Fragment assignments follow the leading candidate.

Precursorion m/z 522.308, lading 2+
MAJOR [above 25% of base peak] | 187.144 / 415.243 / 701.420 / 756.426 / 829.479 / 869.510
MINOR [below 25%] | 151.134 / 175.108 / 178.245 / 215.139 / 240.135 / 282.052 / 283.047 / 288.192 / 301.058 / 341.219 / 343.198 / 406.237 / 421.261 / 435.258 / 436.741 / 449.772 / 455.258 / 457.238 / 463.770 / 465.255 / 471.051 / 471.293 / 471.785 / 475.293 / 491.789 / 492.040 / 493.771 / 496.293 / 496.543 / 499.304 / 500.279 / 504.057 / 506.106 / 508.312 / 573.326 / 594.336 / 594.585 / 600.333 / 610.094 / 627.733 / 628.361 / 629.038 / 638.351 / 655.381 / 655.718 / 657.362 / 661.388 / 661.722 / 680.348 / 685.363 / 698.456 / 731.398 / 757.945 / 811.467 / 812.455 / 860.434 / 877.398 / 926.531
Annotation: y2 +GV 175.108, y3 +I 288.192, y6 +EGV 573.326, y7 +K 701.420, y8 +Q 829.479, y8^2+ 415.243, y9^2+ +L 471.785, b2 +TL 215.139, b3 +Q 343.198, b4 +K 471.293, b5 +E 600.333, b6 +G 657.362, b7 +V 756.426, b8 +I 869.510, b8^2+ 435.258, b9 +G 926.531, b9^2+ 463.770, y8-H2O 811.467, y8-NH3 812.455, y8-H2O^2+ 406.237, b9-NH3^2+ 455.258, a2 187.144
Proposed sequence: TLQKEGVIGV (confidence 99%)
PTMs: none
Calculated monoisotopic mass: 1042.6023 Da
Bond coverage: 9 of 9
Protein: SUN domain-containing protein 2 (SUN2, Q9UH99)
Observed mass: 1042.601 Da
Order taken from the database: none

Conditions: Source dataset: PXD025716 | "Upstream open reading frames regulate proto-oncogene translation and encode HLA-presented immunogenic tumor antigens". The sample is from Homo sapiens. Recorded for this sample: material: CD34-enriched hematopoietic progenitor cells from mobilized blood; clinical group: benign (no hematological malignancy); extract: HLA class I peptides (W6/32 immunoaffinity); method: nano-LC-MS/MS, Orbitrap Fusion Lumos, CID, positive. A protease was not used on the sample before the peptides were measured. The spectra were recorded with CID fragmentation.